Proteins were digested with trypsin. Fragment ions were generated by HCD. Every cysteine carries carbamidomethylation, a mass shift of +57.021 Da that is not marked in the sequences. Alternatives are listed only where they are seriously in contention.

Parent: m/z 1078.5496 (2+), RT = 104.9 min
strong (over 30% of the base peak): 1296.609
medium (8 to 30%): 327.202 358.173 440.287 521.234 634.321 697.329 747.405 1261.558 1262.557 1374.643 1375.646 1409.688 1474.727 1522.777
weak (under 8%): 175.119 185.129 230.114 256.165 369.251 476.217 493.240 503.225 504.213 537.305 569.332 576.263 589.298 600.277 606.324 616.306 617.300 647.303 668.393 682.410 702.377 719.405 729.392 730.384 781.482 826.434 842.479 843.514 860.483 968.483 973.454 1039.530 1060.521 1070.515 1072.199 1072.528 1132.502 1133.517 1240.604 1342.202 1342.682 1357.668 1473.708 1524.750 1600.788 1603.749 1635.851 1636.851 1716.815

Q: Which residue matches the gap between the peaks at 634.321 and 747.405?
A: The observed gap, 113.084, agrees with the residue mass of leucine or isoleucine (L/I), 113.084.

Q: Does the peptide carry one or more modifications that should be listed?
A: Nope.

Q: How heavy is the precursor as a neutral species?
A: 2155.085 Da, the result of (m/z minus 1.00728) times 2.

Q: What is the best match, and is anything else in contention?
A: {"TGAQYILLPCASALCGFSVK": "secure"}

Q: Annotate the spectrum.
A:
537.31: y5
697.33: y6 +C
968.48: y9 +SAL
1039.53: y10 +A
600.28: y11²⁺ +C
1296.61: y12 +P
1409.69: y13 +L
1522.78: y14 +L
1635.85: y15 +I
230.11: b3 +TGA
358.17: b4 +Q
521.23: b5 +Y
634.32: b6 +I
747.41: b7 +L
860.48: b8 +L
503.23: b5-H2O
504.21: b5-NH3
616.31: b6-H2O
617.30: b6-NH3
729.39: b7-H2O
730.38: b7-NH3
842.48: b8-H2O
493.24: a5
606.32: a6
719.41: a7
185.13: internal AL
1636.85: y15 iso1

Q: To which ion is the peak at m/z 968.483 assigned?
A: At m/z 968.483 the ion is y9, which denotes the last 9 residues (SALCGFSVK), charge 1+.